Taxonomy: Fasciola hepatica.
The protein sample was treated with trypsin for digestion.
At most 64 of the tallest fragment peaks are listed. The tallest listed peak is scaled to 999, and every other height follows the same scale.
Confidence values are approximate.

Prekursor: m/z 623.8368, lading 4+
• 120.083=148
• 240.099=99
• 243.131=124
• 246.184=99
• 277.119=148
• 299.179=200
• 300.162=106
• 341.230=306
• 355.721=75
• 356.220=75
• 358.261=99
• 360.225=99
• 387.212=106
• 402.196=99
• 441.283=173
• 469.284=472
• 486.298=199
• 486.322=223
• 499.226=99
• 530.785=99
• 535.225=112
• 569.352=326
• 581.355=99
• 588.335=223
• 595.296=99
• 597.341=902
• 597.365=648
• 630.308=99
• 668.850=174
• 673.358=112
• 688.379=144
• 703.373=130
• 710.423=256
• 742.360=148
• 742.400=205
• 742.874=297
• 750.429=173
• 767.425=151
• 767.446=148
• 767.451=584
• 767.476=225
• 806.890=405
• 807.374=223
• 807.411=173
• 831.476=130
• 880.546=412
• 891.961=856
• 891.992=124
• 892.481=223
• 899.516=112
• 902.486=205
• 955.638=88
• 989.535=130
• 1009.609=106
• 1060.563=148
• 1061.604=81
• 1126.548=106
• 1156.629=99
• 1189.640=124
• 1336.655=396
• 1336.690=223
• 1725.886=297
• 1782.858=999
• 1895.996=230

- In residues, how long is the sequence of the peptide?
  A total of 22 residues.

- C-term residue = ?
  Lysine, K.

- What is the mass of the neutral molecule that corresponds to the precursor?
  First m/z − 1.00728, then × 4: 2491.318 Da.

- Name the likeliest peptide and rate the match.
  RLAQQLGLEFFEASAKDDINVK
P(correct): 99%

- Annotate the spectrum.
    246.184 y2
  360.225 y3
  588.335 y5
  703.373 y6
  902.486 y8
  989.535 y9
  1060.563 y10
  530.785 y10²⁺
  595.296 y11²⁺
  1336.690 y12
  668.850 y12²⁺
  806.890 y14²⁺
  1725.886 y15
  1782.858 y16
  891.961 y16²⁺
  1895.996 y17
  341.230 b3
  469.284 b4
  597.341 b5
  299.179 b5²⁺
  710.423 b6
  355.721 b6²⁺
  767.451 b7
  880.546 b8
  1156.629 b10
  750.429 b7-NH3
  569.352 a5
  277.119 internal EF
  402.196 internal SAKD
  120.083 imm F

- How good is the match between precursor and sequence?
  Calculation gives m/z 623.8340, hence an error of +4.4 ppm.

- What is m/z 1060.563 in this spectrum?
  At m/z 1060.563 the ion is y10, which denotes the last 10 residues (ASAKDDINVK), charge 1+.

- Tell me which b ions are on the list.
  b3, b4, b5, b6, b7, b8 and b10.

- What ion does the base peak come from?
  For m/z 1782.858, the assignment is y16: the last 16 residues (GLEFFEASAKDDINVK), charge 1+.